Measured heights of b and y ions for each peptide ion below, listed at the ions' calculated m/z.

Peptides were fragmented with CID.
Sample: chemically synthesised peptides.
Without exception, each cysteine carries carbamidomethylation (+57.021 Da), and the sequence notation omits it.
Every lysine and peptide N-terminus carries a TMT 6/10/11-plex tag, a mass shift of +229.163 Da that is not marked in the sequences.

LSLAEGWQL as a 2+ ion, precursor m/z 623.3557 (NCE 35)
260.160	294	y2
343.254	59	b1
430.286	29	b2
446.240	59	y3
503.261	176	y4
543.370	176	b3
632.304	88	y5
703.341	59	y6
743.450	558	b5
800.472	676	b6
903.457	29	y8
986.551	999	b7

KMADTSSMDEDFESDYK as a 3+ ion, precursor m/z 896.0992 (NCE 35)
294.218	10	b1^2+
359.738	10	b2^2+
376.276	110	y1
395.257	30	b3^2+
452.770	340	b4^2+
503.294	40	b5^2+
539.339	400	y2
546.810	60	b6^2+
566.772	10	y7^2+
587.428	40	b1
590.326	130	b7^2+
654.366	90	y3
655.846	90	b8^2+
688.806	20	y9^2+
713.360	719	b9^2+
718.469	20	b2
741.398	380	y4
777.881	290	b10^2+
789.506	50	b3
835.394	999	b11^2+
841.359	20	y12^2+
870.441	240	y5
904.533	90	b4
908.929	140	b12^2+
973.450	490	b13^2+
1005.580	20	b5
1016.966	70	b14^2+
1017.509	350	y6
1074.479	529	b15^2+
1092.612	30	b6
1132.536	110	y7
1156.011	90	b16^2+
1179.644	20	b7
1261.579	140	y8
1310.685	20	b8
1376.605	60	y9
1425.712	20	b9
1507.646	20	y10
1594.678	10	y11
1669.781	20	b11
1782.758	60	y13

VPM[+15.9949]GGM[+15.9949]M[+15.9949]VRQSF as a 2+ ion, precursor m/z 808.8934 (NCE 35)
329.239	999	b1
426.291	25	b2
522.734	38	y9^2+
537.278	63	y4
573.327	51	b3
596.251	38	y10^2+
618.809	126	b9^2+
630.348	25	b4
636.346	63	y5
644.778	531	y11^2+
682.838	51	b10^2+
687.370	38	b5
726.354	126	b11^2+
783.382	38	y6
834.405	13	b6
981.440	38	b7
987.439	25	y8
1044.460	63	y9
1080.509	51	b8
1288.548	974	y11

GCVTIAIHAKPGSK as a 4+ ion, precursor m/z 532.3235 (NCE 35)
309.195	10	y4^2+
376.276	30	y1
394.917	220	y7^3+
432.612	60	y8^3+
447.222	10	b2
456.291	40	y9^3+
487.824	190	y5^2+
493.985	30	y10^3+
503.971	999	b10^3+
520.329	30	y3
523.342	240	y6^2+
541.305	60	b8^2+
546.291	10	b3
555.329	10	b12^3+
576.823	90	b9^2+
591.872	340	y7^2+
617.382	400	y4
647.338	70	b4
648.414	110	y8^2+
683.932	110	y9^2+
740.474	30	y10^2+
755.452	10	b10^2+
760.422	50	b5
831.460	120	b6
832.490	50	b12^2+
944.544	100	b7

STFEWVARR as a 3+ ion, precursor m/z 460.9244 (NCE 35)
175.119	250	y1
201.632	20	y3^2+
251.166	50	y4^2+
317.202	20	b1
331.220	30	y2
344.206	999	y5^2+
402.257	200	y3
408.727	40	y6^2+
418.250	130	b2
482.262	30	y7^2+
501.326	120	y4
532.785	30	y8^2+
565.318	170	b3
603.827	509	b8^2+
687.405	40	y5
694.361	709	b4
880.440	140	b5
979.509	20	b6
1050.546	20	b7

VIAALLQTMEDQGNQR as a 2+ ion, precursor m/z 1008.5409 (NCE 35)
303.178	10	y2
329.239	260	b1
417.220	20	y3
442.323	420	b2
474.242	90	y4
513.360	519	b3
584.397	929	b4
602.300	969	y5
603.762	190	y10^2+
697.481	999	b5
717.327	300	y6
810.565	719	b6
846.370	210	y7
938.624	460	b7
977.411	340	y8
1039.671	190	b8
1078.458	529	y9
1170.712	50	b9
1206.517	430	y10
1299.754	180	b10
1319.601	689	y11
1414.781	579	b11
1432.685	350	y12
1503.722	320	y13
1542.840	80	b12
1574.759	350	y14
1599.861	20	b13
1687.843	310	y15
1713.904	30	b14
1841.963	40	b15

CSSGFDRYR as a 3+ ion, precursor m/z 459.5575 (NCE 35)
175.119	190	y1
247.645	999	y3^2+
305.159	40	y4^2+
338.182	160	y2
378.693	40	y5^2+
390.201	150	b1
407.204	60	y6^2+
450.720	150	y7^2+
477.233	150	b2
494.283	140	y3
520.245	220	b7^2+
564.265	120	b3
601.777	210	b8^2+
609.310	110	y4
621.286	320	b4
768.355	40	b5
883.382	200	b6
900.432	10	y7

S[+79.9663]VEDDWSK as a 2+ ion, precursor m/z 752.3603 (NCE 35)
376.276	320	y1
397.169	80	b1
440.224	20	y5^2+
463.308	170	y2
496.237	10	b2
504.745	20	y6^2+
554.280	10	y7^2+
625.280	150	b3
649.387	999	y3
740.307	150	b4
764.414	390	y4
855.333	400	b5
879.441	180	y5
1008.484	140	y6
1041.413	90	b6
1107.552	170	y7
1128.445	50	b7

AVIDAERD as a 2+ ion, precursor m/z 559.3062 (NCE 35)
290.146	110	y2
301.207	100	b1
400.276	110	b2
419.188	10	y3
490.226	849	y4
492.787	270	b7^2+
513.360	110	b3
605.253	30	y5
628.387	999	b4
699.424	130	b5
718.337	60	y6
817.405	90	y7
828.466	200	b6

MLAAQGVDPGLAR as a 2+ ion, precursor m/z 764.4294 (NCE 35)
361.211	30	b1
474.295	40	b2
513.314	999	y5
545.332	70	b3
616.369	40	b4
744.428	60	b5
784.431	20	y8
801.449	20	b6
900.517	40	b7
912.490	10	y9
983.527	90	y10
1015.544	869	b8
1054.564	40	y11
1167.648	20	y12

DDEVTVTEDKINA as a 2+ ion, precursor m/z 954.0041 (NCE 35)
460.224	300	b2
589.267	300	b3
674.440	599	y4
688.335	200	b4
789.383	300	b5
795.917	500	b10^2+
852.459	599	b11^2+
888.451	300	b6
909.480	999	b12^2+
918.509	400	y6
1019.557	300	y7
1118.542	200	b8
1219.673	300	y9
1233.568	500	b9
1447.784	200	y11

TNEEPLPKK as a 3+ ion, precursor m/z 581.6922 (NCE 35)
188.642	17	y1^2+
331.218	68	b1
367.270	34	y2^2+
376.276	271	y1
415.797	999	y3^2+
445.261	68	b2
472.339	51	y4^2+
520.865	965	y5^2+
574.303	220	b3
585.387	34	y6^2+
649.908	85	y7^2+
684.400	152	b8^2+
703.346	762	b4
706.929	169	y8^2+
733.534	51	y2
800.399	34	b5
830.586	288	y3
913.483	203	b6
1040.723	68	y5